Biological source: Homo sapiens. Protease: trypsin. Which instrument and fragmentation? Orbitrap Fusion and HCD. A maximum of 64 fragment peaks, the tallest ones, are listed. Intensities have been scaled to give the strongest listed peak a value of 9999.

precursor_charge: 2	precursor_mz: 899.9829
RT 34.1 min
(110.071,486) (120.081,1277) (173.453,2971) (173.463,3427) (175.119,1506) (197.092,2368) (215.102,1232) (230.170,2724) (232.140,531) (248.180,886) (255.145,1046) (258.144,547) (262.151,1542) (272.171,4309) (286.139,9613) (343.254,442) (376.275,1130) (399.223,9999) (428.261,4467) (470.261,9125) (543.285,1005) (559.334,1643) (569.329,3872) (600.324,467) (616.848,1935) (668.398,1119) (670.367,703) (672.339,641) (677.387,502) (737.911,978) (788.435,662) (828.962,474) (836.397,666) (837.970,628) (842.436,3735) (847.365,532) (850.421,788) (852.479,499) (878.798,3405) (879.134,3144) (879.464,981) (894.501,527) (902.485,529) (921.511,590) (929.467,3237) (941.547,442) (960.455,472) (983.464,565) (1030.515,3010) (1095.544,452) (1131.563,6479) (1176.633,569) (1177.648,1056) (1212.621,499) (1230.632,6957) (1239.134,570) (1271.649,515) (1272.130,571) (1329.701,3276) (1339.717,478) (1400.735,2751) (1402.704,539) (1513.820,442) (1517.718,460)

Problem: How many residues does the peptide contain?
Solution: 18 residues in total.

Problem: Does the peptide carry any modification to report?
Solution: Yes, record acetylation on the N-terminus.

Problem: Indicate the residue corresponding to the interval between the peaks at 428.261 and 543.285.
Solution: For a gap of 115.024, the match is aspartate (D), with residue mass 115.027.

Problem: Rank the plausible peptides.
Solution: (+42.01)-TAALAVVTTSGLEDGVPR
ID confidence: 99%

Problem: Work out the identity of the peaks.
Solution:
175.119: y1
197.092: b2-H2O
215.102: b2
255.145: y2-NH3
258.144: a3
272.171: y2
286.139: b3
399.223: b4
428.261: y4
470.261: b5
543.285: y5
569.329: b6
668.398: b7
842.436: y8
852.479: b9-H2O
929.467: y9
1030.515: y10
1131.563: y11
1212.621: y12-H2O
1230.632: y12
1329.701: y13
1400.735: y14
1513.820: y15

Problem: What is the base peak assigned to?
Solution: Peak m/z 399.223 -> b4: the first 4 residues (TAAL), charge 1+.

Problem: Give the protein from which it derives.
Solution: Intraflagellar transport protein 57 homolog (IFT57, Q9NWB7), residues 2 to 19.

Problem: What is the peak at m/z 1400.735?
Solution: For m/z 1400.735, the assignment is y14: the last 14 residues (AVVTTSGLEDGVPR), charge 1+.

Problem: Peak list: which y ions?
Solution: y1, y2, y4, y5, y8, y9, y10, y11, y12, y13, y14 and y15.